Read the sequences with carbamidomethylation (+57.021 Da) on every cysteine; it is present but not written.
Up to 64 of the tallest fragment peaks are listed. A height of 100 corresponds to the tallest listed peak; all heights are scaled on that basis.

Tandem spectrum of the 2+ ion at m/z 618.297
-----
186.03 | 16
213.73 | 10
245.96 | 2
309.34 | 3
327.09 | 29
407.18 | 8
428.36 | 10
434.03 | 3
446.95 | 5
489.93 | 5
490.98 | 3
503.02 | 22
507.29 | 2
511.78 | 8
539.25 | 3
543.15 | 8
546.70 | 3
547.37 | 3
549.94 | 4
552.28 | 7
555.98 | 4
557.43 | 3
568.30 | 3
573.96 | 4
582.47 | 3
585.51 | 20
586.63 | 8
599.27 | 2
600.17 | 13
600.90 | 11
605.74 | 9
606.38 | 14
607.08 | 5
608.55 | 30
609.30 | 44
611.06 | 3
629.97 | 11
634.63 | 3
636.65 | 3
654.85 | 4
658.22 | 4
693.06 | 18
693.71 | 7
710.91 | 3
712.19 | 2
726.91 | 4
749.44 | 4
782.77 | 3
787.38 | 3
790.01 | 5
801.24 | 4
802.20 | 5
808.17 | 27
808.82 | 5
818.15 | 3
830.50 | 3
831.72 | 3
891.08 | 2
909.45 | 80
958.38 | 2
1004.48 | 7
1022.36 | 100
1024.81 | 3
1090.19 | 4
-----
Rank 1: NVLTDSGDSTAR, 99%
Mods: none; Calculated mass: 1234.5790 Da; Bonds covered: 7 of 11; Source protein: Nucleoside ABC transporter membrane protein (C8U37_10730, A0A2T5ILH5); Position in protein: 163-174; Protein's organism: Trichococcus patagoniensis
Assignments: 186.03: a2, 213.73: b2, 245.96: y2, 327.09: b3, 428.36: b4, 434.03: y4, 543.15: b5, 606.38: y6, 609.30: prec-H2O^2, 629.97: b6, 693.06: y7, 802.20: b8, 808.17: y8, 909.45: y9, 1004.48: y10-H2O, 1022.36: y10

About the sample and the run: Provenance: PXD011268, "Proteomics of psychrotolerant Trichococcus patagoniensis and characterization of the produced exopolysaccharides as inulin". Species: Trichococcus patagoniensis. The study examines cold adaptation in the psychrotolerant bacterium Trichococcus patagoniensis, which grows best at 30 °C but can grow below 0 °C and produces exopolysaccharide in the cold. Proteomes of cells grown at 0 °C and 30 °C were compared in quadruplicate cultures. Each sample was split into 4 gel slices, and the exopolysaccharide was characterised. Experimental condition: strain: DSM 18806T; material: cells; treatment: growth at 30 °C; extract: French press lysate, in-gel tryptic digest; fraction: gel slice c. Enzymatic digestion was performed using trypsin. Peptides were fragmented with CID and the spectra were recorded on LTQ Orbitrap. Fragment tolerance: 0.5 m/z.